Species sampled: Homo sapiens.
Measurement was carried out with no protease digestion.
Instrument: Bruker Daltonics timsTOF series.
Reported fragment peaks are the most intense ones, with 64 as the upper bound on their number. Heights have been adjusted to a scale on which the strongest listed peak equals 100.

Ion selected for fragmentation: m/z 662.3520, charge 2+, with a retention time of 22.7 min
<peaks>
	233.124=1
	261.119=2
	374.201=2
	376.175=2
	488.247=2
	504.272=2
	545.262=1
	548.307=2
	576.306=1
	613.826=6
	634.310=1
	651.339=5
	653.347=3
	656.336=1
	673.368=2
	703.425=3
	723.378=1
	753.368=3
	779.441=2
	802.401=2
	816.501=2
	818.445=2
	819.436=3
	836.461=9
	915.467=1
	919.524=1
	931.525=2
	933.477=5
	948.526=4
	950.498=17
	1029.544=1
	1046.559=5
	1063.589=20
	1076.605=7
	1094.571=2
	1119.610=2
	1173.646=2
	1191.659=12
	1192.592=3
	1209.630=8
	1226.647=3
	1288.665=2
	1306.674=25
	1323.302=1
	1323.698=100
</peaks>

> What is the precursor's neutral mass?
The m/z less the proton mass (1.00728), all multiplied by 2, is 1322.689 Da.

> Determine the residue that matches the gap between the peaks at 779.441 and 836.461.
With a residue mass of 57.021, glycine (G) matches the gap of 57.020.

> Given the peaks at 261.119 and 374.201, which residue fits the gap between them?
Subtraction gives 113.082, which matches the residue mass of leucine or isoleucine (L/I) (113.084).

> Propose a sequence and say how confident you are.
PYINGKFKKDN
Match confidence: 99%

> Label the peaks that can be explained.
233.124 = a2, 261.119 = b2, 374.201 = b3, 376.175 = y3, 488.247 = b4, 504.272 = y4, 545.262 = b5, 613.826 = y10^2+, 634.310 = y5-17, 651.339 = y5, 653.347 = parent-18^2+, 656.336 = b6-17, 673.368 = b6, 779.441 = y6, 802.401 = b7-18, 818.445 = y7-18, 819.436 = y7-17, 836.461 = y7, 931.525 = b8-17, 933.477 = y8-17, 948.526 = b8, 950.498 = y8, 1046.559 = y9-17, 1063.589 = y9, 1076.605 = b9, 1173.646 = b10-18, 1191.659 = b10, 1209.630 = y10-17, 1226.647 = y10, 1323.698 = parent